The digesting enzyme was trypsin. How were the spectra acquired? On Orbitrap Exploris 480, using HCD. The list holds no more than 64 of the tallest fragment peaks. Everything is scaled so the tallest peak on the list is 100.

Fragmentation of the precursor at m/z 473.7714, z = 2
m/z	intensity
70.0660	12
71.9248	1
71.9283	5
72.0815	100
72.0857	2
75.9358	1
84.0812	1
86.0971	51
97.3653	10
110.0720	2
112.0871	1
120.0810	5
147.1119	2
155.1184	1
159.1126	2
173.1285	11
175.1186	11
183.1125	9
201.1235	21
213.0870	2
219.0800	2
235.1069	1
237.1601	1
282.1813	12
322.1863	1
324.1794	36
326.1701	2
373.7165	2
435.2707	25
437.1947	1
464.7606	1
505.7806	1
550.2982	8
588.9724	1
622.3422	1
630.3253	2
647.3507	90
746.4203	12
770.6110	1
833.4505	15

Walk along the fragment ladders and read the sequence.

The precursor m/z of 473.7714 at charge 2+ translates to a neutral mass of 945.528 Da.

y series, C-terminal end first, starting from the mass of water plus a proton (19.018):
y1 175.1186: +156.1008 = R
y2 322.1863: +147.0677 = F
y3 435.2707: +113.0844 = L/I
y4 550.2982: +115.0275 = D
y5 647.3507: +97.0525 = P
y6 746.4203: +99.0696 = V
y7 833.4505: +87.0302 = S
Subtract the last y ion from the whole peptide (MH+): 113.09 = L/I

Peptide: LSVPDLFR | calculated mass: 945.528 Da. The ladders do not distinguish L from I.

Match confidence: 99%
Peak assignments: 70.0660 (imm. P), 72.0815 (imm. V), 86.0971 (imm. L/I), 112.0871 (imm. R-NH3), 120.0810 (imm. F), 173.1285 (a2), 175.1186 (y1), 183.1125 (b2-H2O), 201.1235 (b2), 213.0870 (internal-PD), 282.1813 (b3-H2O), 322.1863 (y2), 324.1794 (y5++), 326.1701 (internal-PDL), 373.7165 (y6++), 435.2707 (y3), 550.2982 (y4), 630.3253 (y5-NH3), 647.3507 (y5), 746.4203 (y6), 833.4505 (y7)